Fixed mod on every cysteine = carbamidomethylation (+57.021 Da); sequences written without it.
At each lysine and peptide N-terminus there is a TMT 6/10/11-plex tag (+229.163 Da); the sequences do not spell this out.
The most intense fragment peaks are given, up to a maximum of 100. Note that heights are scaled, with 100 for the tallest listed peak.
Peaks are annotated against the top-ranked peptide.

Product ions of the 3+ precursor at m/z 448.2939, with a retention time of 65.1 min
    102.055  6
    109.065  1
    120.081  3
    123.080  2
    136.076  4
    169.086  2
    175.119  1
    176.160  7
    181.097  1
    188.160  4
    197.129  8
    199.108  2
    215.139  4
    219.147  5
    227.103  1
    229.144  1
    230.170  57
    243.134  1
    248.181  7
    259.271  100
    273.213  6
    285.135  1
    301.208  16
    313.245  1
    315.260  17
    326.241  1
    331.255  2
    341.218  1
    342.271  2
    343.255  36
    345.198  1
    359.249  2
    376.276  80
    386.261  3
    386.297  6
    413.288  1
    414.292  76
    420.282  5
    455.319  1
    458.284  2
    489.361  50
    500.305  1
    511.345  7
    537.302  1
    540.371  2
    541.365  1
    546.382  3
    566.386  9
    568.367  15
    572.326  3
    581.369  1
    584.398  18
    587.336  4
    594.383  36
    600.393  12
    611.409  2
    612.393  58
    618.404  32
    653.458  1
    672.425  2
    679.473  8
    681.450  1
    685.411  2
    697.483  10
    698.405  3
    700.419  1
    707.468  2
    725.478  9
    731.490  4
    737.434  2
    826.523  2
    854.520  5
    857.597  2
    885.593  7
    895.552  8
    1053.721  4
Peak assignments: y1+ +K at 376.276 | y2+ +L at 489.361 | y3+ +E at 618.404 | y4+ +I at 731.490 | b1+ +I at 343.255 | b2+ +A at 414.292 | b3+ +P at 511.345 | b4+ +T at 612.393 | b5+ +I at 725.478 | b6+ +E at 854.520 | y1-NH3+ at 359.249 | y3-H2O+ at 600.393 | b4-H2O+ at 594.383 | b5-H2O+ at 707.468 | a1+ at 315.260 | a2+ at 386.297 | a4+ at 584.398 | a5+ at 697.483 | a6+ at 826.523 | PT-H2O internal at 181.097 | TI-H2O internal at 197.129 | PT internal at 199.108 | TI internal at 215.139 | IE internal at 243.134 | Imm-E at 102.055 | intact tag at 230.170
Possible identities:
#1 IAPTIELK	secure, 99%
Mass error: -2.9 ppm
Share of listed intensity explained: 67%
Bonds covered: 7 of 7
Protein: Fe(3+)-citrate-binding protein YfmC (yfmC, O34348)
Residues: 140-147
Residues whose order the peaks leave open: none

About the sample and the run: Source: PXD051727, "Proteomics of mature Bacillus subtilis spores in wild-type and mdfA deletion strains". Sample source (organism): Bacillus subtilis PY79. Sample details: strain: PY79; material: mature spores; extract: high pH reversed-phase peptide fraction; fraction: 5. Proteolysis: trypsin. The measurements were made on Orbitrap Fusion.